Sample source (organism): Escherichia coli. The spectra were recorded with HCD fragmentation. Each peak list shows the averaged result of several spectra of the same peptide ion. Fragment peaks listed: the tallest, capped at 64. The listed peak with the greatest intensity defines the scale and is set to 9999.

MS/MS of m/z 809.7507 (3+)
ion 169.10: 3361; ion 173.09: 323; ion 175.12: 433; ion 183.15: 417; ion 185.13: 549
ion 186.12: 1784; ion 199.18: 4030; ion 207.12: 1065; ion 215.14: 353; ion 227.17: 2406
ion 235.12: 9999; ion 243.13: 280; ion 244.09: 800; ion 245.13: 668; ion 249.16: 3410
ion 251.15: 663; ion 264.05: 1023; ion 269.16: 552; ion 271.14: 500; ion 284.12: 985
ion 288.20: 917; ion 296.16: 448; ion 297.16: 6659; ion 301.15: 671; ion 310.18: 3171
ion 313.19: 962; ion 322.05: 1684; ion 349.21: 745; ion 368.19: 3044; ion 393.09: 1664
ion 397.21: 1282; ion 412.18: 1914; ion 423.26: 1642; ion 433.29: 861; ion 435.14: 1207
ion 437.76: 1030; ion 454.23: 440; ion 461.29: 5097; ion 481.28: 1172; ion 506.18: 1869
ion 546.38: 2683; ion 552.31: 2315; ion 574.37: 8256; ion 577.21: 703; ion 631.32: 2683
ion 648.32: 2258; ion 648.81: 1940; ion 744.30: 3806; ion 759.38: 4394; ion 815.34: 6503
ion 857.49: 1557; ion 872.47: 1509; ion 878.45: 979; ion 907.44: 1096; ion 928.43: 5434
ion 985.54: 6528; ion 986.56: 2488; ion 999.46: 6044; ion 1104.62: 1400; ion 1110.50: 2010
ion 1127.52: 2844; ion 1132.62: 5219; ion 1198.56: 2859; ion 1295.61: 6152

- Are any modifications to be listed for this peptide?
  Yes, it is modified: dioxidation on L15 and carbamidomethylation on C17.

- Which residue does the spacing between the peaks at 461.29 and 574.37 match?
  The peaks are 113.08 apart, matching leucine or isoleucine (L/I) with residue mass 113.08.

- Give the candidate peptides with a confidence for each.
  1) LLPHIPADQFPAQAL(+31.99)AC(+57.02)ELYK, probability 99%

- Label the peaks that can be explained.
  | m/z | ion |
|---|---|
| 310.18 | y2 +YK |
| 423.26 | y3 +L |
| 552.31 | y4 +E |
| 1198.56 | y10 |
| 648.32 | y11 2+ +P |
| 227.17 | b2 +LL |
| 461.29 | b4 +PH |
| 574.37 | b5 +I |
| 857.49 | b8 +PAD |
| 985.54 | b9 +Q |
| 1132.62 | b10 +F |
| 1110.50 | y9-NH3 |
| 199.18 | a2 |
| 433.29 | a4 |
| 546.38 | a5 |
| 1104.62 | a10 |
| 169.10 | internal PA |
| 207.12 | internal PH-CO |
| 215.14 | internal EL-CO |
| 235.12 | internal PH |
| 243.13 | internal EL |
| 244.09 | internal DQ |
| 245.13 | internal FP |
| 251.15 | internal HI |
| 271.14 | internal AQA |
| 284.12 | internal PAD |
| 297.16 | internal PAQ |
| 368.19 | internal PAQA |
| 397.21 | internal IPAD |
| 412.18 | internal PADQ |
| 631.32 | internal PHIPAD |
| 648.81 | y11 2+ 13C |
| 986.56 | b9 13C |